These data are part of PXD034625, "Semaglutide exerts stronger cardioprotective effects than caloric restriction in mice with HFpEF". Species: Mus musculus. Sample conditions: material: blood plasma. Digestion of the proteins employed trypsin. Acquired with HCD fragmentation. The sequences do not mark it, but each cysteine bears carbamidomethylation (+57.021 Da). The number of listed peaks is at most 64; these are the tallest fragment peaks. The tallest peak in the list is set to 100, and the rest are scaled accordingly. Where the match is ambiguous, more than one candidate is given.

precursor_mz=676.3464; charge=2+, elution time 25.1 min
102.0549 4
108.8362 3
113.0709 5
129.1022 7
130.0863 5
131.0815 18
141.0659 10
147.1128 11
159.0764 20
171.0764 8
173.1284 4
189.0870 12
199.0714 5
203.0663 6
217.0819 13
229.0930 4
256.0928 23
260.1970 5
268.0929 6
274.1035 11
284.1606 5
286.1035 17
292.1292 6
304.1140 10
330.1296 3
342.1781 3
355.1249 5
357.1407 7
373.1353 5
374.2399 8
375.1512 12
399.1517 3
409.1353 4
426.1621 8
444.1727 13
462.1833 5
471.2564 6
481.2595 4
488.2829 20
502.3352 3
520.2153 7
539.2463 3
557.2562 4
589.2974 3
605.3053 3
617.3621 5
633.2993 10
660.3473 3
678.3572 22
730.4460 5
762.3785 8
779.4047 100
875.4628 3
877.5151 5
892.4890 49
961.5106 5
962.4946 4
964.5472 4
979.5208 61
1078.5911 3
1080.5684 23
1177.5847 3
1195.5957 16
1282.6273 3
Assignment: GSENSFIDLGGKK
ID confidence: 0.90
Modifications: none | Theoretical neutral mass: 1350.6779 Da | Precursor error: +0.2 ppm | Matched intensity: 13% | Bond coverage: 7 of 12 | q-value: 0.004 | Protein: Fibrinogen-like protein 1 (Fgl1, A0A0R4J0E1) | Location: 68-80 | Residues the ladder does not order: G1-E3, L9-K12
Assigned peaks:
mz,ion
102.0549,E immonium
129.1022,y1-H2O
130.0863,y1-NH3
147.1128,y1
256.0928,b3-H2O
274.1035,b3
502.3352,y5
617.3621,y6
730.4460,y7
877.5151,y8
964.5472,y9
1078.5911,y10